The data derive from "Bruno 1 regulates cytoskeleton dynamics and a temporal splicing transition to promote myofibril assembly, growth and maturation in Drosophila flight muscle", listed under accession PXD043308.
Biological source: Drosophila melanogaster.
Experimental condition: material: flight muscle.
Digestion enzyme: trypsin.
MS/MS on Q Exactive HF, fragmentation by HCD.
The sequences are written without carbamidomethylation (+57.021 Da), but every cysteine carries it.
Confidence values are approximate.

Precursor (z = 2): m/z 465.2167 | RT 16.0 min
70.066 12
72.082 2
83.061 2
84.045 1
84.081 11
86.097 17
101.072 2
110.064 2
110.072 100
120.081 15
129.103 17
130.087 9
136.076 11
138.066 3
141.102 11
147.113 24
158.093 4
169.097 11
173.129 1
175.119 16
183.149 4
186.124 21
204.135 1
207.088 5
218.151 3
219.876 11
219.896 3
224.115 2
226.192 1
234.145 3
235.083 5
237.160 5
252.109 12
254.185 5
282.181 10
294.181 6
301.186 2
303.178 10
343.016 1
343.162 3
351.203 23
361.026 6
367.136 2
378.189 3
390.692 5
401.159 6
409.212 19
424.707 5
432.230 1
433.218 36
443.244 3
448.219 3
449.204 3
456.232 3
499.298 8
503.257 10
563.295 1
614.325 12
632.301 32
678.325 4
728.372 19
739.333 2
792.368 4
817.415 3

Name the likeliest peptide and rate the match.
HNDM[Oxidation]QIR (0.99)

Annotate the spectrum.
175.119 -> y1, 563.295 -> y4, 678.325 -> y5, 792.368 -> y6, 252.109 -> b2, 367.136 -> b3, 158.093 -> y1-NH3, 499.298 -> y4-CH4SO, 614.325 -> y5-CH4SO, 728.372 -> y6-CH4SO, 235.083 -> b2-NH3, 224.115 -> a2, 433.218 -> precursor-CH4SO 2+, 84.045 -> imm Q-NH3, 86.097 -> imm L/I, 101.072 -> imm Q, 110.072 -> imm H

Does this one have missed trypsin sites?
Zero.

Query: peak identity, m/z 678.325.
m/z 678.325 is y5: the last 5 residues (DMQIR), charge 1+.